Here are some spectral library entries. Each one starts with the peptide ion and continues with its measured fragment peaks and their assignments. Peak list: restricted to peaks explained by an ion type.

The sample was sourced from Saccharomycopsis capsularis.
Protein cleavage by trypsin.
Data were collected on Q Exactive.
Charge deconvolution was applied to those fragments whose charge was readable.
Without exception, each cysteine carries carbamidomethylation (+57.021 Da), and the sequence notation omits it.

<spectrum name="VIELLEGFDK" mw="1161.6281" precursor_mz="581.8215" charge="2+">
<mz>120.0806 129.1018 130.0856 147.1121 185.1640 213.1587 215.1380 243.1330 244.1301 262.1385 300.1531 342.2003 356.2158 409.2068 466.2283 577.2537 595.2668 708.3513 821.4374 932.4581 950.4755</mz>
<RelativeIntensity>5 4 3 8 100 32 12 17 2 6 3 7 3 5 27 9 8 17 17 10 22</RelativeIntensity>
<label>"imm. F" "y1-18" "y1-17" "y1" "a2" "b2" "int IE-28" "int IE" "y2-18" "y2" "int LEG" "b3" "int IEL" "y3" "y4" "y5-18" "y5" "y6" "y7" "y8-18" "y8"</label>
</spectrum>
How sure: 0.99

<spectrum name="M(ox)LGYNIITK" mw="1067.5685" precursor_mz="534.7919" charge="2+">
<mz>129.1017 130.0857 136.0748 147.1122 187.1430 193.0957 197.1276 200.1380 215.1384 221.0907 228.1331 230.1485 233.1304 248.1591 261.1254 278.1119 318.1452 335.1328 361.2423 391.1942 448.2165 474.3245 502.7910 588.3668 751.4321 808.4523 921.5272</mz>
<RelativeIntensity>29 19 15 29 3 7 9 8 4 4 6 11 100 45 19 10 7 31 23 3 28 7 8 9 3 51 6</RelativeIntensity>
<label>"y1-18" "y1-17" "imm. Y" "y1" "int IT-28" "int GY-28" "b2-64" "int NI-28" "int IT" "int GY" "int NI" "y2-18" "a2" "y2" "b2" "int YN" "b3" "int GYN" "y3" "int YNI" "int LGYN" "y4" "precursor-64^2" "y5" "y6" "y7" "y8"</label>
</spectrum>
How sure: 0.99

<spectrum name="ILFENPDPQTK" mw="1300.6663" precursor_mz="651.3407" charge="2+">
<mz>101.0711 102.0549 120.0804 129.1017 130.0858 147.1124 185.0913 199.1796 212.1022 213.0861 226.0816 226.1175 227.1742 230.1112 233.1647 244.0922 248.1600 249.1220 261.1582 277.1167 309.1533 327.1298 327.1640 359.1911 374.2423 390.1996 391.1562 455.2579 473.2698 588.2952 685.3462 782.3593 799.3943 928.4280 1075.5006</mz>
<RelativeIntensity>4 3 52 19 11 11 5 68 4 5 6 23 51 3 10 4 9 14 7 24 2 2 9 2 4 3 10 6 100 4 40 4 17 13 15</RelativeIntensity>
<label>"imm. Q" "imm. E" "imm. F" "y1-18" "y1-17" "y1" "int PD-28" "a2" "int NP" "int PD" "int EN-18" "int PQ" "b2" "int QT" "int LF-28" "int EN" "y2" "int FE-28" "int LF" "int FE" "int PQT-18" "int NPD" "int PQT" "y3-17" "b3" "int LFE" "int FEN" "y4-18" "y4" "y5" "y6" "y7-17" "y7" "y8" "y9"</label>
</spectrum>
How sure: 0.99